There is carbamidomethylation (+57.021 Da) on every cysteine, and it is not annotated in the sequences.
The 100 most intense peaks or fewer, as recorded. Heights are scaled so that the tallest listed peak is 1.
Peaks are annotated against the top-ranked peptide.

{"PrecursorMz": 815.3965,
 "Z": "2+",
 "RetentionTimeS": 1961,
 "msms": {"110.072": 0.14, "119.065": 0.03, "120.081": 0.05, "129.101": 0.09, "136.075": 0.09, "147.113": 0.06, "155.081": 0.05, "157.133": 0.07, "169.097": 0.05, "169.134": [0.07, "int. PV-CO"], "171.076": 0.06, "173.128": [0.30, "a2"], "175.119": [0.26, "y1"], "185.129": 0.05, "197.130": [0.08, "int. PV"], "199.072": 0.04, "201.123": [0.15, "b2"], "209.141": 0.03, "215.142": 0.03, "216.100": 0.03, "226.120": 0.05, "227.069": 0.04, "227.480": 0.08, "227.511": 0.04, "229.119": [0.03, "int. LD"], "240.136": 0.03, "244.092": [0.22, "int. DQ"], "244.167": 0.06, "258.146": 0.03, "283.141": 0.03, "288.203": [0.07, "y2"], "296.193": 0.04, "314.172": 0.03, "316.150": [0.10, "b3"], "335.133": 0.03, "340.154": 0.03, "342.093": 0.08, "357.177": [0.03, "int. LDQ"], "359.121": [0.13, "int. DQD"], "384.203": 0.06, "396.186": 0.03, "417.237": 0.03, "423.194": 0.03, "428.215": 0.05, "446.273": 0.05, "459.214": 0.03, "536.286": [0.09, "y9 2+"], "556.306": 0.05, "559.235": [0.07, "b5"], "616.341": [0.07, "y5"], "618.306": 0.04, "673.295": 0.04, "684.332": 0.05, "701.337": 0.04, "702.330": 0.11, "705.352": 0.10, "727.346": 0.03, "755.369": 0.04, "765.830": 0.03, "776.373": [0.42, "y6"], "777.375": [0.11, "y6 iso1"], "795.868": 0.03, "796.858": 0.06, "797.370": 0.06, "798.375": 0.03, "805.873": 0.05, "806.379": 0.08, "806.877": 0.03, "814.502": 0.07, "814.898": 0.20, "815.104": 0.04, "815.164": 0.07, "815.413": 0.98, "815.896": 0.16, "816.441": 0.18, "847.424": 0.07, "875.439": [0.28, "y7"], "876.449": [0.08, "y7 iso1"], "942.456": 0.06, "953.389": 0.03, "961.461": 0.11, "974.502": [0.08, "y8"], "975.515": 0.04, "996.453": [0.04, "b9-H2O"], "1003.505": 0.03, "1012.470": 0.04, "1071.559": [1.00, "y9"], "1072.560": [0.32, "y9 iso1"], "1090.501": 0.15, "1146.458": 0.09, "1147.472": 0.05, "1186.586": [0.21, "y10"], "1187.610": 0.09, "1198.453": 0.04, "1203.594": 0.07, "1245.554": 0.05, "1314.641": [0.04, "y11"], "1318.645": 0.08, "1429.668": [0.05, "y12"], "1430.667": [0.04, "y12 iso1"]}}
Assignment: SLDQDPVVCAQEIR
Probability correct: 99%
Molecular formula: C67H112N20O25S; Calculated mass: 1628.7828 Da; Precursor mass error: -2.7 ppm; Matched intensity: 45%; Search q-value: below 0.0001
Further peaks fit a co-eluting peptide: ALQDLENAASGDATVR/2 at m/z 815.91, with 185.13 b2; 428.22 b4; 446.27 y4; 705.35 y7; 847.42 y9; 1203.59 y12

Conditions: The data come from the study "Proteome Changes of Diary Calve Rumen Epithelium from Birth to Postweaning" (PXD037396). The sample was obtained from Bos taurus. Conditions of this sample: strain: Holstein; material: rumen epithelium. Digestion: trypsin. Instrument: Q Exactive HF, HCD.